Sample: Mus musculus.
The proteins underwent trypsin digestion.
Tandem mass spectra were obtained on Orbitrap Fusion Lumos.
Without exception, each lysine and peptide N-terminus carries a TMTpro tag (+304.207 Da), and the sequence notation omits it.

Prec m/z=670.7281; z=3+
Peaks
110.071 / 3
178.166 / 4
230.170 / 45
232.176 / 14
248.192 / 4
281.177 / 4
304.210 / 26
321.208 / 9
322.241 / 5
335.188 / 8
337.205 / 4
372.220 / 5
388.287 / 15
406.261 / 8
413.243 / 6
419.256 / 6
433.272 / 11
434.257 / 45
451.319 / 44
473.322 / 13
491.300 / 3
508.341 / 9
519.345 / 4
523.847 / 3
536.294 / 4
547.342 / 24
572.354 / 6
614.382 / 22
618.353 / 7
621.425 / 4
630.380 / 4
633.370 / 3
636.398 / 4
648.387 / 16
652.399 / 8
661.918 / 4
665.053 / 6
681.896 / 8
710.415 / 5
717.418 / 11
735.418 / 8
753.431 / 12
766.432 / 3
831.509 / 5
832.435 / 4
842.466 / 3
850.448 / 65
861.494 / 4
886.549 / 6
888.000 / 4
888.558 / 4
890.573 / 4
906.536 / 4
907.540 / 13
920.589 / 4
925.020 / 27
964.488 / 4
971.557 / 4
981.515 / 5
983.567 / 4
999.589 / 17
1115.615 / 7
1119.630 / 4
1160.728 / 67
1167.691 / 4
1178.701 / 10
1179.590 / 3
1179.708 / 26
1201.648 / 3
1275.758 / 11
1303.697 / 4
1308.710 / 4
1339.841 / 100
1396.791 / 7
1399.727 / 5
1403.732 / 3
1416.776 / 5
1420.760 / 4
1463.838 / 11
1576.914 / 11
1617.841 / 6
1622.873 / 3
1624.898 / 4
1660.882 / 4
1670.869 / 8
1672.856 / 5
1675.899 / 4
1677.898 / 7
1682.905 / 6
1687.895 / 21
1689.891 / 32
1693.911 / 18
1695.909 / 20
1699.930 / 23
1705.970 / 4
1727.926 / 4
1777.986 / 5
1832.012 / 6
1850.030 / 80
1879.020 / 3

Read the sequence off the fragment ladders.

Precursor at m/z 670.7281 and 3+, hence neutral mass 2009.162 Da.

y ladder, read from the C-terminal end, beginning with water plus a proton (19.018):
y1 451.319: +432.301 = K(+304.21)
y2 614.382: +163.063 = Y
y4 1160.728: +546.346 = a gap that could be K(+304.21) + N
y5 1275.758: +115.030 = D
y7 1463.838: +188.080 = a gap that could be G + M, or S + T
y8 1576.914: +113.076 = L/I
From the last y ion to the intact peptide (MH+): 433.26 = E with the terminal +304.21

Stepping through the b ions from the N-terminus, beginning from a proton (1.007):
b1 434.257: +433.250 = E with the terminal +304.21
b2 547.342: +113.085 = L/I
b3 648.387: +101.045 = T
b4 735.418: +87.031 = S
b5 850.448: +115.030 = D
b6 964.488: +114.040 = N
b7 1396.791: +432.303 = K(+304.21)
Beyond the last b ion, up to the whole peptide (MH+, less water): 595.37 = a gap that could be K(+304.21) + Y

Peptide matched to the spectrum: ELTSDNKYK, computed mass 2009.161 Da. Caveat: nothing in these steps tells L from I.

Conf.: almost certain
Fragment annotation:
- a1, 406.261
- b1, 434.257
- y1, 451.319
- a2, 519.345
- y3²⁺, 523.847
- b2, 547.342
- y4-NH3²⁺, 572.354
- y2, 614.382
- b3-H2O, 630.380
- b3, 648.387
- precursor-NH3³⁺, 665.053
- y6²⁺, 681.896
- internal-NKY, 710.415
- b4, 735.418
- b5-H2O, 832.435
- b5, 850.448
- b6, 964.488
- y4, 1160.728
- y5, 1275.758
- b7, 1396.791
- y7, 1463.838
- y8, 1576.914